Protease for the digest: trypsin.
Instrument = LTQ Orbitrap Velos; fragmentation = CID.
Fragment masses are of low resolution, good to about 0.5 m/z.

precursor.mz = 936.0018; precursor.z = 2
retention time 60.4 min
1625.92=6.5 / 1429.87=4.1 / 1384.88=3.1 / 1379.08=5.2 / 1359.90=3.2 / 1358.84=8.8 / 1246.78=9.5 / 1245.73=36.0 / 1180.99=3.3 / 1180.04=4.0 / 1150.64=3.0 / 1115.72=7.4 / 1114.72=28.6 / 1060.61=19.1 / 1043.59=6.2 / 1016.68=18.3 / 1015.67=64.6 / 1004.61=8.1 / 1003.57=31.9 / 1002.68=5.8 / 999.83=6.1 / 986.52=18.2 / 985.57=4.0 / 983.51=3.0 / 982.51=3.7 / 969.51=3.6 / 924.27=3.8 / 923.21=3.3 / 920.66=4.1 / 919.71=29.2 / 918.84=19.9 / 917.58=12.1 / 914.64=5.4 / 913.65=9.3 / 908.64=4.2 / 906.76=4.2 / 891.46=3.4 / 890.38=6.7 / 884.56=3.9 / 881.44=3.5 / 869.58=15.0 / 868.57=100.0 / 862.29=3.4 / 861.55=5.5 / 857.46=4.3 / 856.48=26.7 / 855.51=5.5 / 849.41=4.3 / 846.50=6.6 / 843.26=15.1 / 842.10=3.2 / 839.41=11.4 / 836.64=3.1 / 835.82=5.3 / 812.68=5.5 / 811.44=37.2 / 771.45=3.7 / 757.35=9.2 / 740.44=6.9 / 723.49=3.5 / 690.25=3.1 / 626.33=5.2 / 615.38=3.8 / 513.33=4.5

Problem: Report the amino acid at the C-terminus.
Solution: R = arginine.

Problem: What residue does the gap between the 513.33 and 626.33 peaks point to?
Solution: The observed gap, 113.00, agrees with the residue mass of leucine or isoleucine (L/I), 113.08.

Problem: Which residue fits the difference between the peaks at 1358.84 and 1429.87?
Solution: It works out to 71.03, which fits alanine (A) (residue mass 71.04).

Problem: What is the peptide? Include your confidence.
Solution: NAQQAIMVFGPVQAAVAR
Certainty: 0.99

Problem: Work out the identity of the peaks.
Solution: 513.33 is b5, 615.38 is y6, 626.33 is b6, 740.44 is b7-NH3, 757.35 is b7, 811.44 is y8, 839.41 is b8-NH3, 856.48 is b8, 857.46 is b8 isotope, 868.57 is y9, 869.58 is y9 isotope, 985.57 is b9-H2O, 986.52 is b9-NH3, 1003.57 is b9, 1004.61 is b9 isotope, 1015.67 is y10, 1016.68 is y10 isotope, 1043.59 is b10-NH3, 1060.61 is b10, 1114.72 is y11, 1115.72 is y11 isotope, 1245.73 is y12, 1246.78 is y12 isotope, 1358.84 is y13, 1359.90 is y13 isotope, 1384.88 is b13, 1429.87 is y14, 1625.92 is b16

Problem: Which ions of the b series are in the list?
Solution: b5, b6, b7, b8, b9, b10, b13 and b16.